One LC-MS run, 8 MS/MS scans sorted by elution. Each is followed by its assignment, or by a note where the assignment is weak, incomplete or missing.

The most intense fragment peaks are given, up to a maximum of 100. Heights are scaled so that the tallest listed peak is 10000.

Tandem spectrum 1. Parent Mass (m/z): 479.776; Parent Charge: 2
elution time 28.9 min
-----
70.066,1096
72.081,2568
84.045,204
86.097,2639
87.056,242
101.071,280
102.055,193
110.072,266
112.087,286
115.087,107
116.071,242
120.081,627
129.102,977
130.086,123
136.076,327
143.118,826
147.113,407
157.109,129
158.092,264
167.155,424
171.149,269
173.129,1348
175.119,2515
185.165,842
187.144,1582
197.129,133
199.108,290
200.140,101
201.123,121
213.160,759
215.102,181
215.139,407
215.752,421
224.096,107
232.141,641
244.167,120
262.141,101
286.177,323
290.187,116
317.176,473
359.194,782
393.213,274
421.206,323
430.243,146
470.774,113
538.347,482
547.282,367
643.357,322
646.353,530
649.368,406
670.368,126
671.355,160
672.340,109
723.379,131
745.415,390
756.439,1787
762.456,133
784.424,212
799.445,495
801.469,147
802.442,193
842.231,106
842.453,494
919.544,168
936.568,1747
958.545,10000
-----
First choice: VGIEHLLR with a sodium ion in place of a proton (+21.982 Da); the site is not settled
Estimated confidence: 0.75
Competing matches: -
Precursor neutral mass: 957.537 Da
Fragment assignments:
immonium V 72.081
immonium L/I 86.097
immonium H 110.072
immonium R-17 112.087
a2 129.102
y1-18 157.109
y1-17 158.092
y1 175.119
a4 393.213
b4 421.206
y7(2+) 430.243
precursor-18(2+) 470.774
y4 538.347
a6 643.357
b6 671.355
y5-17 672.340
y7-17 842.453
precursor 958.545

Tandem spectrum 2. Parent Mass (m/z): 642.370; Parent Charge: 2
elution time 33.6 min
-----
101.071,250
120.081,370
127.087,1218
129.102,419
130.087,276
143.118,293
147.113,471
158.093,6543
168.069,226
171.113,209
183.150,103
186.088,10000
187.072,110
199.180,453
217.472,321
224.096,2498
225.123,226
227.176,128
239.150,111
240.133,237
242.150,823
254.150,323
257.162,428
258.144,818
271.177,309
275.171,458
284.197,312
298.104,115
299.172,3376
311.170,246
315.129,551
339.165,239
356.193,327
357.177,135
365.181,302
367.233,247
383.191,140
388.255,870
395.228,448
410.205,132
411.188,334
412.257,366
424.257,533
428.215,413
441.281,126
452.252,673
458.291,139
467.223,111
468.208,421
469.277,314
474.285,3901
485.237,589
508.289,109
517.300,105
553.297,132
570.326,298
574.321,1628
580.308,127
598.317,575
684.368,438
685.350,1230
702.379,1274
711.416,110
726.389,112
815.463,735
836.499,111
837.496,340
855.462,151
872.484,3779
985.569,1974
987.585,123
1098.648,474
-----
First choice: [Carbamidomethyl]-GAILGIQGEIQK
Estimated confidence: 0.65
Competing matches: -
Precursor neutral mass: 1282.725 Da
Fragment assignments:
immonium Q 101.071
y1-18 129.102
y1-17 130.087
int(LG-28) 143.118
y1 147.113
a2 158.093
int(LG) 171.113
b2 186.088
int(GE) 187.072
int(IL-28) 199.180
int(IL) 227.176
int(IQ) 242.150
y2-18 257.162
y2-17 258.144
a3 271.177
y2 275.171
int(ILG) 284.197
b3 299.172
int(QGE) 315.129
int(GIQG) 356.193
y3 388.255
b4 412.257
int(IQGE) 428.215
a5 441.281
b5 469.277
y4 517.300
y5 574.321
y6-18 684.368
y6-17 685.350
y6 702.379
y7 815.463
y8-17 855.462
y8 872.484
y9 985.569
y10 1098.648

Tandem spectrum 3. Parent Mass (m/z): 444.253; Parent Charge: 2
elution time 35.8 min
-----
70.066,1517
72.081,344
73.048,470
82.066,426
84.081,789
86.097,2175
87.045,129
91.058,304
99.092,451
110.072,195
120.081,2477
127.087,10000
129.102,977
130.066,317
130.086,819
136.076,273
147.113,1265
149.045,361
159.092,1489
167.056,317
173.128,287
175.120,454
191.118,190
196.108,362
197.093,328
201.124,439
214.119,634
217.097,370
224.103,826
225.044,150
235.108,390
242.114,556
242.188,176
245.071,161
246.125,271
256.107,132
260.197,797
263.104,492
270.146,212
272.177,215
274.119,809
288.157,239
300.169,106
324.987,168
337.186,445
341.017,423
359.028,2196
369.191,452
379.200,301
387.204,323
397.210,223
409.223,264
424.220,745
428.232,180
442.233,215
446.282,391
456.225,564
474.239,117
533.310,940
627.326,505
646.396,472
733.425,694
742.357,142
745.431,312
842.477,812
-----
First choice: [Carbamidomethyl]-SPLSLWK
Estimated confidence: 0.40
Competing matches: -
Precursor neutral mass: 886.491 Da
Fragment assignments:
immonium P 70.066
immonium K-17 84.081
immonium L/I 86.097
y1-18 129.102
y1-17 130.086
y1 147.113
immonium W 159.092
a2 214.119
b2-18 224.103
b2 242.114
b3-18 337.186
int(SLW-18) 369.191
int(SLW) 387.204
b4-18 424.220
b4 442.233
y3 446.282
y4 533.310
y5 646.396

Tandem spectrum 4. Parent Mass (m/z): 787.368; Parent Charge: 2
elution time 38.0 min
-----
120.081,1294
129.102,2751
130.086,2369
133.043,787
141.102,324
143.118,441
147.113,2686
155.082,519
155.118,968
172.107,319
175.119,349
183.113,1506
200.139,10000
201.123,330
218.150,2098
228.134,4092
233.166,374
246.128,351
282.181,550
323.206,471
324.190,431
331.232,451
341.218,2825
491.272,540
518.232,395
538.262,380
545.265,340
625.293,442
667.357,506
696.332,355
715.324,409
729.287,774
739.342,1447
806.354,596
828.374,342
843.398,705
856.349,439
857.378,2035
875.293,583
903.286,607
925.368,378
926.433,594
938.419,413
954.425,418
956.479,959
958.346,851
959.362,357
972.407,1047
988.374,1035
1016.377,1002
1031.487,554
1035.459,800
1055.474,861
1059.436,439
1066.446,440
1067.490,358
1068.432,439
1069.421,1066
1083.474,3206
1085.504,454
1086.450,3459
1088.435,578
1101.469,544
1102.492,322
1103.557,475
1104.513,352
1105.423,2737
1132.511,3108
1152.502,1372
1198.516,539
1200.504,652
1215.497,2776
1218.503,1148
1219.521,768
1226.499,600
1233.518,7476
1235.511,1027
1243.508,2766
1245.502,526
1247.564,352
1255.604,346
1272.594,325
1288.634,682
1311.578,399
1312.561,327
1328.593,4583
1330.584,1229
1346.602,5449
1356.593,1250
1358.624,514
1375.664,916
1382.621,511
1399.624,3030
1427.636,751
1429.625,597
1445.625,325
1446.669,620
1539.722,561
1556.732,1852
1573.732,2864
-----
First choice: NLLFNDNTEC[Carbamidomethyl]LAK with a sodium ion in place of a proton (+21.982 Da); the site is not settled
Estimated confidence: 0.90
Competing matches: -
Protein's organism: Mus musculus
Precursor neutral mass: 1572.721 Da
Fragment assignments:
immonium F 120.081
y1-18 129.102
y1-17 130.086
immonium C(cam) 133.043
y1 147.113
a2 200.139
y2-17 201.123
y2 218.150
b2 228.134
b3-18 323.206
b3-17 324.190
y3 331.232
b3 341.218
b6 739.342
a8 926.433
b8 954.425
y8 972.407
a9 1055.474
b9-17 1066.446
y9-18 1068.432
y9-17 1069.421
b9 1083.474
y9 1086.450
y10-18 1215.497
y10 1233.518
b10 1243.508
y11-18 1328.593
y11 1346.602
b11 1356.593
a12 1399.624
b12 1427.636
precursor 1573.732

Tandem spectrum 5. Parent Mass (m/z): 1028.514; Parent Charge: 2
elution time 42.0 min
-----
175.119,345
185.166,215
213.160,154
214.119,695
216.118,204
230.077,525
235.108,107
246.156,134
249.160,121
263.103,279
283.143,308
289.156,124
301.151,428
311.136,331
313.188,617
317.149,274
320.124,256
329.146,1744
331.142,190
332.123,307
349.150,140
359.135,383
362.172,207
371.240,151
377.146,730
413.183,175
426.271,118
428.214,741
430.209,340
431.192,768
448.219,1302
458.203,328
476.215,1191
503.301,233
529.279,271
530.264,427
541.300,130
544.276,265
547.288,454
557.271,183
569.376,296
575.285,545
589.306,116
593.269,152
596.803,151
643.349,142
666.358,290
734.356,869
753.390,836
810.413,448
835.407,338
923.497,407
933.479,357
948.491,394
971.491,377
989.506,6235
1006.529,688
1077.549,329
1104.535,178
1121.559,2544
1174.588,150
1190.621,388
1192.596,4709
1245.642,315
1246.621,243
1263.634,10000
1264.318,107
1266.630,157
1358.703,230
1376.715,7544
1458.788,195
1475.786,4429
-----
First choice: unidentified
Precursor neutral mass: 2055.013 Da

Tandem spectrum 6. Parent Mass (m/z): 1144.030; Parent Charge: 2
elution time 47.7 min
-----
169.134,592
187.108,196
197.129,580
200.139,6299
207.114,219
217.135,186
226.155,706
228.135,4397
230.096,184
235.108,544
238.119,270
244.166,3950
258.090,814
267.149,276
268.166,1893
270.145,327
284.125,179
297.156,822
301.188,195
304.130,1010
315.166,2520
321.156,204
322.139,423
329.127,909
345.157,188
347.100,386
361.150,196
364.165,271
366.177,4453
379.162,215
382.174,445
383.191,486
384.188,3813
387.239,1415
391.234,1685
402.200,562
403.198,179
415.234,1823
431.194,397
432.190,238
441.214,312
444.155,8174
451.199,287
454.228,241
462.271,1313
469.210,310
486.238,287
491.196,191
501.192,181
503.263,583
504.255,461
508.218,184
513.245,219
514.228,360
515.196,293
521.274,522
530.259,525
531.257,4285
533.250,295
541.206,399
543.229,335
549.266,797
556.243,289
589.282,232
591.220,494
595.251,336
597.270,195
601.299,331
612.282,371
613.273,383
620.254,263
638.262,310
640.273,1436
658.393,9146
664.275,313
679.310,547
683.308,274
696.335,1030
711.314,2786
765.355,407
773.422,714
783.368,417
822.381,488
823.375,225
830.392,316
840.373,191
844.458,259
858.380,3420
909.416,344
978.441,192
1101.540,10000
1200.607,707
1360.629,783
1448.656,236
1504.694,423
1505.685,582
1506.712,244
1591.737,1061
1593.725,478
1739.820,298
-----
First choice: [Carbamidomethyl]-AVSSFFSGSC[Carbamidomethyl]VPC[Carbamidomethyl]ADPVAFPK
Estimated confidence: 0.75
Competing matches: -
Precursor neutral mass: 2286.045 Da
Fragment assignments:
int(VP-28) 169.134
int(VS) 187.108
int(VP) 197.129
a2 200.139
int(SF-28) 207.114
y2-18 226.155
b2 228.135
int(PC[Carbamidomethyl]-28) 230.096
int(SF) 235.108
y2 244.166
int(PC[Carbamidomethyl]) 258.090
int(PVA) 268.166
int(ADP) 284.125
b3-18 297.156
int(SSF-18) 304.130
b3 315.166
int(SSF) 322.139
int(PC[Carbamidomethyl]A) 329.127
int(C[Carbamidomethyl]AD) 347.100
int(SFF-18) 364.165
int(FSGS) 379.162
int(SFF) 382.174
int(ADPV) 383.191
b4-18 384.188
y3 391.234
b4 402.200
int(PVAF) 415.234
int(PC[Carbamidomethyl]AD) 444.155
y4 462.271
int(SSFF) 469.210
a5 521.274
b5-18 531.257
int(PC[Carbamidomethyl]ADP) 541.206
b5 549.266
int(PC[Carbamidomethyl]ADPV) 640.273
y6 658.393
b6 696.335
b7-18 765.355
y7 773.422
b7 783.368
b8-18 822.381
y8 844.458
b9-18 909.416
y18-17(2+) 978.441
y10 1101.540
y11 1200.607
y12 1360.629
y14 1504.694
y14 M+1 1505.685
y15 1591.737

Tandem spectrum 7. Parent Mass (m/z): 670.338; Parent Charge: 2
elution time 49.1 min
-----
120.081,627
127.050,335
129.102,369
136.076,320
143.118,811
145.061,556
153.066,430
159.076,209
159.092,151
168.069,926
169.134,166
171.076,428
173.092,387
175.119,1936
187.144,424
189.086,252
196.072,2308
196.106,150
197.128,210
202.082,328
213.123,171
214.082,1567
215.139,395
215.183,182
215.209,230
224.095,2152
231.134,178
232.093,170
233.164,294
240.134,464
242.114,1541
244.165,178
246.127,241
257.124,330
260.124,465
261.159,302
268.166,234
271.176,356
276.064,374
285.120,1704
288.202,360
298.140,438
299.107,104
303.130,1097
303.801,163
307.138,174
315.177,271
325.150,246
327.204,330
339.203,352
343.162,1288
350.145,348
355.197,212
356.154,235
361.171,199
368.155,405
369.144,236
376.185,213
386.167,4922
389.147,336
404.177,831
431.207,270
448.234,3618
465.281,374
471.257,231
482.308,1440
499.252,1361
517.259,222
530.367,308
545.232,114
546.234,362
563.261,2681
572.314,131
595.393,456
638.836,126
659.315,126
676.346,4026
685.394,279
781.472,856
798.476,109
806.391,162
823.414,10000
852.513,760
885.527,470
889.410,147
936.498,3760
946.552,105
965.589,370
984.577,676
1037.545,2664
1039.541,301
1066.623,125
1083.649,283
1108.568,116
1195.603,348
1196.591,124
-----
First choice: [Carbamyl]-TSATLFIDC[Carbamidomethyl]IR
Estimated confidence: 0.90
Competing matches: -
Molecular formula: C57H94N16O19S
Calculated mass: 1338.6602 Da
Protein's organism: Mus musculus
Precursor neutral mass: 1338.661 Da
Fragment assignments:
immonium F 120.081
b1 145.061
int(SA) 159.076
int(AT) 173.092
y1 175.119
int(TL-28) 187.144
int(TL-18) 197.128
b2-18 214.082
int(TL) 215.139
b2 232.093
int(LF-28) 233.164
int(SAT-18) 242.114
int(SAT) 260.124
int(LF) 261.159
y2-17 271.176
int(DC[Carbamidomethyl]) 276.064
b3-18 285.120
y2 288.202
b3 303.130
a4 376.185
b4-18 386.167
int(IDC[Carbamidomethyl]) 389.147
b4 404.177
y3-17 431.207
y3 448.234
b5-18 499.252
b5 517.259
y4-17 546.234
y4 563.261
y5-17 659.315
y5 676.346
y6-17 806.391
y6 823.414
y7 936.498
y8 1037.545

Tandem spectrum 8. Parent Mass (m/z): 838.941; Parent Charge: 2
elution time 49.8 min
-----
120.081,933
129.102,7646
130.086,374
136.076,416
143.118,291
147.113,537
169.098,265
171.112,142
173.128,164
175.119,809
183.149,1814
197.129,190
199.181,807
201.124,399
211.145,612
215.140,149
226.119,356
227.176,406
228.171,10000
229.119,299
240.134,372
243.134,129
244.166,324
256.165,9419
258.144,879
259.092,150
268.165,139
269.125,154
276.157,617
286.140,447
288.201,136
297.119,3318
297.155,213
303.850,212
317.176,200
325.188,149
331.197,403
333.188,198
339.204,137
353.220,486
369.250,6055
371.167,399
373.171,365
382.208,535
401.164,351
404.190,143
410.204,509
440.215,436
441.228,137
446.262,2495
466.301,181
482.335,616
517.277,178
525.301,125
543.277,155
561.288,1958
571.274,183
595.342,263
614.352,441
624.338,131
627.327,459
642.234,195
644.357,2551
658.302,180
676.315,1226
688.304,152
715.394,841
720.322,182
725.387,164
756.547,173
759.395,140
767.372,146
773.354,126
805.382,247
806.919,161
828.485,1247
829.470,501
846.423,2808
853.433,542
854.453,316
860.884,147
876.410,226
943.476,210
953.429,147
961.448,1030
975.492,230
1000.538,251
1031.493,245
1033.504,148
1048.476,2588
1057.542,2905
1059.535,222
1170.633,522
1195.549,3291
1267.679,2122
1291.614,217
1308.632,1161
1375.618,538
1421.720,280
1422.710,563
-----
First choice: [Carbamidomethyl]-VVLLFSDGLDDGIEK
Estimated confidence: 0.75
Competing matches: -
Precursor neutral mass: 1675.867 Da
Fragment assignments:
immonium F 120.081
a1 129.102
y1-17 130.086
int(GL-28) 143.118
y1 147.113
int(GL) 171.112
int(LL-28) 199.181
int(LD-28) 201.124
int(IE-28) 215.140
int(LL) 227.176
a2 228.171
int(LD) 229.119
int(IE) 243.134
b2 256.165
y2-18 258.144
y2 276.157
int(DGL) 286.140
b3 369.250
int(SDGL) 373.171
y4 446.262
b4 482.335
y5-18 543.277
y5 561.288
y6-18 658.302
y6 676.315
y8 846.423
y9 961.448
y10 1048.476
y11 1195.549
y12-17 1291.614
y12 1308.632
y13 1421.720

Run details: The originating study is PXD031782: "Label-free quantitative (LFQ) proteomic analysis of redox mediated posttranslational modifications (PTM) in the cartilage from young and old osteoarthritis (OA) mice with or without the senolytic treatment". Sample from Mus musculus. The study asks whether intra-articular senolytic treatment (UBX0101, a p53/MDM2 interaction inhibitor) changes oxidative post-translational modifications (advanced glycation and lipoxidation end products) and protein abundance in knee joint cartilage of young and aged mice with surgically induced osteoarthritis. Young (10 week) and aged (19 month) male mice received anterior cruciate ligament transection and then vehicle or UBX0101 injections, and cartilage proteins were analysed by label-free proteomics. Sample conditions: strain: C57BL/6; material: knee joint cartilage; health: osteoarthritis (anterior cruciate ligament transection). The sample was digested using trypsin. The experiment used Q Exactive HF as its mass spectrometer.